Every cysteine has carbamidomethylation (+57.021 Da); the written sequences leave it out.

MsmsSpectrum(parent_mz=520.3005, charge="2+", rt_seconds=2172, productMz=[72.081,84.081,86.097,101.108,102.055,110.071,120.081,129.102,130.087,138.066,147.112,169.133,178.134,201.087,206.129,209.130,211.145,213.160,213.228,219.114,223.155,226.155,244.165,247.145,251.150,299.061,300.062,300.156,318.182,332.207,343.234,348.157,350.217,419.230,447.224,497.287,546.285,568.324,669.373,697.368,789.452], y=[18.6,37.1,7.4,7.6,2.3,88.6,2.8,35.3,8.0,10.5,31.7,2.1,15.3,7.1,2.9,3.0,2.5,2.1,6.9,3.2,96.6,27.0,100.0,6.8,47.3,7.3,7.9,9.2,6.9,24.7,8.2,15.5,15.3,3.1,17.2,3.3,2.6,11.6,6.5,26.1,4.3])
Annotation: 147.11 is y1 | 244.17 is y2 | 343.23 is y3 | 789.45 is y7 | 251.15 is b2 | 350.22 is b3 | 497.29 is b4 | 568.32 is b5 | 697.37 is b6 | 129.10 is y1-H2O | 130.09 is y1-NH3 | 226.16 is y2-H2O | 332.21 is b3-H2O | 223.16 is a2 | 669.37 is a6 | 201.09 is internal-AE | 213.16 is internal-IV | 219.11 is internal-FA | 247.15 is internal-VF | 300.16 is internal-AEV | 318.18 is internal-VFA | 348.16 is internal-FAE | 447.22 is internal-VFAE | 72.08 is imm(V) | 84.08 is imm(K-NH3) | 86.10 is imm(L/I) | 101.11 is imm(K) | 102.06 is imm(E) | 110.07 is imm(H) | 120.08 is imm(F)
Rank 1: HIVFAEVPK
Probability: 99%
Chemical formula: C50H78N12O12
Calculated monoisotopic mass: 1038.5862 Da
Error: +0.2 ppm
Residues whose order the peaks leave open: H1-I2

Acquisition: In terms of species, the sample is from Hyphomicrobium sp. MC8b. Sample details: strain: MC8b; material: cells; medium: mineral minimal medium; time: exponential phase; genome: PRJEB40967. Proteins were cut into peptides with trypsin. The mass spectrometer was Q Exactive HF.